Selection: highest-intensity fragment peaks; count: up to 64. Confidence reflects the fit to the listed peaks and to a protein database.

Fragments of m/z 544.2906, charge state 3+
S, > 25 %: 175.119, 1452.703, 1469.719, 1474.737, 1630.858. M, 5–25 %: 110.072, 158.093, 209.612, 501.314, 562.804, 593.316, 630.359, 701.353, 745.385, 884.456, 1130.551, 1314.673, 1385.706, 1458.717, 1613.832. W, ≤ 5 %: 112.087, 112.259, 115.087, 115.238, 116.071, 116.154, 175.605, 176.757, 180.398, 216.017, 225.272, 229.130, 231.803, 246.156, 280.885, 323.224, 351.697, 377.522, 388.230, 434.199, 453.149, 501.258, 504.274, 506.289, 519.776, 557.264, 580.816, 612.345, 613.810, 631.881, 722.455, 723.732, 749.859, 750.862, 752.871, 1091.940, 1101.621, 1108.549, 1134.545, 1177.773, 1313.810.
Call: [TMTpro]-SNSHRDEIAAAR
Certainty: 99%
Mods: a TMTpro tag on the N-terminus | Molecular formula: C60[13C]7H112N22[15N]2O23 | Calculated monoisotopic mass: 1629.8508 Da | Intensity explained: 48% | Bonds covered: 9 of 11 | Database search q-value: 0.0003 | Observed mass: 1629.850 Da
Marked peaks:
m/z 110.072: imm. H
m/z 112.087: imm. R-17
m/z 158.093: y1-17
m/z 175.119: y1
m/z 229.130: y2-17
m/z 246.156: y2
m/z 388.230: y4
m/z 501.258: b6^2
m/z 501.314: y5
m/z 506.289: b2
m/z 519.776: y9^2
m/z 557.264: b7-17^2
m/z 593.316: b3
m/z 612.345: y6-18
m/z 613.810: b8-17^2
m/z 630.359: y6
m/z 745.385: y7
m/z 884.456: y8-17
m/z 1108.549: y10-17
m/z 1130.551: b7
m/z 1314.673: b9
m/z 1385.706: b10
m/z 1630.858: precursor

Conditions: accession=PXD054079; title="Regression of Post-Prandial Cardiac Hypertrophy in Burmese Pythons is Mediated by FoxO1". Organism: Python bivittatus. Sample details: material: heart ventricle tissue; mixed: pooled feeding timepoints (TMT multiplex). Digest: trypsin. The instrument was Q Exactive HF-X. The software merged each recognised isotope cluster into one peak at charge 1.